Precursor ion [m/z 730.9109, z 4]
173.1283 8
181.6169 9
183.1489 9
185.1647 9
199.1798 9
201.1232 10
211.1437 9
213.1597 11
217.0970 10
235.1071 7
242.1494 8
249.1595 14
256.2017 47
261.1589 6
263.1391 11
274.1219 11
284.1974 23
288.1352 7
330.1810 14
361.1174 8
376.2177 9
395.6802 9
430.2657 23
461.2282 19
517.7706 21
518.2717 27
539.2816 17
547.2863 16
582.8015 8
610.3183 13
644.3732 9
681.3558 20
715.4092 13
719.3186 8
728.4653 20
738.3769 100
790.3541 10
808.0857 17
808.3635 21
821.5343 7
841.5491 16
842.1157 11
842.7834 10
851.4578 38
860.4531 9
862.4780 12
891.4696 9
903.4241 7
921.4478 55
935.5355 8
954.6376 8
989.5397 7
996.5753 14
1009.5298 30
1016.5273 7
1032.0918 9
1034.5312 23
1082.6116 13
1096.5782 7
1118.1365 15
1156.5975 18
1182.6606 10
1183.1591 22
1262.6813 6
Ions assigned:
* 256.2017 = a2
* 284.1974 = b2
* 430.2657 = y4
* 1183.1591 = y21^2+i
* 728.4653 = y7
* 841.5491 = y8
* 1118.1365 = y20^2
* 996.5753 = y17^2
* 1082.6116 = y19^2
* 842.1157 = y22^3
* 1182.6606 = y21^2
* 1032.0918 = y18^2
* 954.6376 = y9
* 361.1174 = C[Carbamidomethyl]EA internal
* 242.1494 = AAV internal
* 1262.6813 = y22^2
Sequence: [Carbamidomethyl]-ILLC[Carbamidomethyl]EATAAVLRQC[Carbamidomethyl]FYILGLKPVSK (less likely, 30%); alternatively something unlisted (more likely than not, 70%)

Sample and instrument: The sample comes from Drosophila melanogaster. Recorded for this sample: material: ovary; genotype: transgenic Zucchini-TurboID; treatment: bait: Zucchini-TurboID; extract: streptavidin-enriched biotinylated peptides. Protein cleavage by trypsin. The instrument was Orbitrap Eclipse, and the fragmentation method was HCD.